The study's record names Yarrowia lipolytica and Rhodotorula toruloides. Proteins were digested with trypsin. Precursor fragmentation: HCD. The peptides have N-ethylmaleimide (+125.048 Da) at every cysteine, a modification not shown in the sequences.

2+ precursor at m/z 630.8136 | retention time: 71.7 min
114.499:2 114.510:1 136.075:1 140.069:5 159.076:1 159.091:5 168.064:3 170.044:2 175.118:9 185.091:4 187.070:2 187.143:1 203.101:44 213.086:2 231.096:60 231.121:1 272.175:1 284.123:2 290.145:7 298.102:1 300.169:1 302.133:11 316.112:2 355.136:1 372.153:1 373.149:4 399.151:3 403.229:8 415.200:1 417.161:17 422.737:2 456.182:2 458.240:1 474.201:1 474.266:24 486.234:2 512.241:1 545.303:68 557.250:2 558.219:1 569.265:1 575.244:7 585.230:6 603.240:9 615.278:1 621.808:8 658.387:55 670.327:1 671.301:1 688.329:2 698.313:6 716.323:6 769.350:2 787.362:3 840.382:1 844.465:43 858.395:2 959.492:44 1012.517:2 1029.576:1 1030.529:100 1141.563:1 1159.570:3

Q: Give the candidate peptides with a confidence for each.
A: TEADWLAAIDR
Match probability: 99%

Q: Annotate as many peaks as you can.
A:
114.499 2 ?
114.510 1 ?
136.075 1 ?
140.069 5 ?
159.076 1 int. AD-CO
159.091 5 immonium W
168.064 3 ?
170.044 2 ?
175.118 9 y1
185.091 4 ?
187.070 2 int. AD
187.143 1 ?
203.101 44 a2
213.086 2 b2-H2O
231.096 60 b2
231.121 1 ?
272.175 1 int. WL-CO
284.123 2 b3-H2O
290.145 7 y2
298.102 1 int. EAD-H2O
300.169 1 int. WL
302.133 11 b3
316.112 2 int. EAD
355.136 1 ?
372.153 1 ?
373.149 4 int. ADW
399.151 3 b4-H2O
403.229 8 y3
415.200 1 int. DWL
417.161 17 b4
422.737 2 y7(2+)
456.182 2 ?
458.240 1 ?
474.201 1 ?
474.266 24 y4
486.234 2 int. ADWL
512.241 1 ?
545.303 68 y5
557.250 2 ?
558.219 1 ?
569.265 1 ?
575.244 7 a5
585.230 6 b5-H2O
603.240 9 b5
615.278 1 ?
621.808 8 precursor-H2O(2+)
658.387 55 y6
670.327 1 ?
671.301 1 ?
688.329 2 a6
698.313 6 b6-H2O
716.323 6 b6
769.350 2 b7-H2O
787.362 3 b7
840.382 1 b8-H2O
844.465 43 y7
858.395 2 b8
959.492 44 y8
1012.517 2 y9-H2O
1029.576 1 ?
1030.529 100 y9
1141.563 1 y10-H2O
1159.570 3 y10